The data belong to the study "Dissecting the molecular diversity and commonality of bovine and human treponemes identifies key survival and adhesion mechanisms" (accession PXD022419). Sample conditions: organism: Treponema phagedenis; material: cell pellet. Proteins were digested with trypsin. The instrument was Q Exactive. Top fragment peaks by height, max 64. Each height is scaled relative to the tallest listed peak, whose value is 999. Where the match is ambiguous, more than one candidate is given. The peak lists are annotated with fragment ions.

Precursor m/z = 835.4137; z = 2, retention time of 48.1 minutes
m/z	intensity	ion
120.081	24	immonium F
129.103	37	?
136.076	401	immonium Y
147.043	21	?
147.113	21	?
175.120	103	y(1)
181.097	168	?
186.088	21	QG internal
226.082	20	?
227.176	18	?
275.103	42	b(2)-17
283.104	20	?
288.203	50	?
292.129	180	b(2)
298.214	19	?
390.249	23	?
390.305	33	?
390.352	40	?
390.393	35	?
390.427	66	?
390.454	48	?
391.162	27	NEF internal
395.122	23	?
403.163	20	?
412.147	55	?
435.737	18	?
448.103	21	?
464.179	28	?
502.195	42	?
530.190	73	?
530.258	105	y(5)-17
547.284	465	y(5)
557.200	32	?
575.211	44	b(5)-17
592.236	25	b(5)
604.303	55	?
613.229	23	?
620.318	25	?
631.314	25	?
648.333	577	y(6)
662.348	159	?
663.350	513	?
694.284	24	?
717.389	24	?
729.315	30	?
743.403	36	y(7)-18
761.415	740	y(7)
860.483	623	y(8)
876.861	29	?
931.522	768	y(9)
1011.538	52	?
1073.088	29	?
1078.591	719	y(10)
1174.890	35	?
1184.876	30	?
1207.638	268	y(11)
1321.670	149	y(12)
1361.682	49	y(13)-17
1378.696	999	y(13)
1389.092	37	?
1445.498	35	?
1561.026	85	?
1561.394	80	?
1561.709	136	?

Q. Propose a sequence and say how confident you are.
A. YQGNEFAVITPSTSR
Estimated confidence: 99%